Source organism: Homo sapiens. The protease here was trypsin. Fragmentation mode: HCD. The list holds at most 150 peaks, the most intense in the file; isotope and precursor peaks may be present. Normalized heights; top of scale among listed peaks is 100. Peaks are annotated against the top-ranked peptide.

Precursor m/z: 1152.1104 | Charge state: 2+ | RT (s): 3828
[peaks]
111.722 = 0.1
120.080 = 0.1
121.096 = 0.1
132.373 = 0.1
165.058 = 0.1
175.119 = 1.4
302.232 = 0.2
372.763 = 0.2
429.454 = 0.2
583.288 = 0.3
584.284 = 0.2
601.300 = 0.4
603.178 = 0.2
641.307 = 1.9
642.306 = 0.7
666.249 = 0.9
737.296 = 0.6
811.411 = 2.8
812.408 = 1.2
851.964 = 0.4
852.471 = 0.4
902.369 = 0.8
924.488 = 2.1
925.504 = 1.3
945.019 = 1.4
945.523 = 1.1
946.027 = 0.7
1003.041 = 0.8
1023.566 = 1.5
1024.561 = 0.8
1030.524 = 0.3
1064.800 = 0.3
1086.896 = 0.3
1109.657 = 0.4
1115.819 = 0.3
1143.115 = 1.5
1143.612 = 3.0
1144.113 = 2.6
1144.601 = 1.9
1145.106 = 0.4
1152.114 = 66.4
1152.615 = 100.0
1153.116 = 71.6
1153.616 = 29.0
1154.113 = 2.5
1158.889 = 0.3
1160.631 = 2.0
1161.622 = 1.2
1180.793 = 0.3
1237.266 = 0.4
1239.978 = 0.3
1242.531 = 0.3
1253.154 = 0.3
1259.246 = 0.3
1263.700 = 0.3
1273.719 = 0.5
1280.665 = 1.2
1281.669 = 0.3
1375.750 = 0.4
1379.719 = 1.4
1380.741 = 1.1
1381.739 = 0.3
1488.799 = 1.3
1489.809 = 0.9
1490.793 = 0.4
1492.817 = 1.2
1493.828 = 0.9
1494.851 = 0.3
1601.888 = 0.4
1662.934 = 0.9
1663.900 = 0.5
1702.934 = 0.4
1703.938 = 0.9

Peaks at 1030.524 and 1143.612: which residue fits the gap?
The gap is 113.088, which matches leucine or isoleucine (L/I), residue mass 113.084.

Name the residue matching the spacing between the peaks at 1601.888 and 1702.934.
The spacing of 101.046 matches threonine (T), whose residue mass is 101.048.

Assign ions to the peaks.
1152.615 prec 2+ M+1
1153.116 prec 2+ M+2
1152.114 prec 2+
1153.616 prec 2+ M+3
1143.612 b10
811.411 y7
924.488 y8
1160.631 y10
641.307 y5
1023.566 y9
1143.115 prec-H2O 2+
945.019 y17 2+
175.119 y1
1488.799 y13
925.504 b17-NH3 2+
812.408 y7 M+1
1492.817 b13
1280.665 b11
945.523 y17 2+ M+1
1662.934 b15
1489.809 y13 M+1
1493.828 b13 M+1
1024.561 y9 M+1
642.306 y5 M+1
946.027 y17 2+ M+2
1273.719 y11
852.471 y15 2+ M+1
1702.934 y15
1601.888 y14
601.300 b5
851.964 y15 2+
583.288 b5-H2O
1030.524 b9
1281.669 b11 M+1
584.284 y4
120.080 imm(F)

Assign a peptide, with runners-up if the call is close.
IWDSVTLNTLHVIGIGFFDR (99%)

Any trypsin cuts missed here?
No site was missed.

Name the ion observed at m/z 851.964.
It is y15 2+ at m/z 851.964: the last 15 residues (TLNTLHVIGIGFFDR), charge 2+.

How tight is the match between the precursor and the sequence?
The theoretical m/z is 1152.1128, which gives an error of -2.1 ppm.

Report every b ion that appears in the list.
b5, b9, b10, b11, b13 and b15.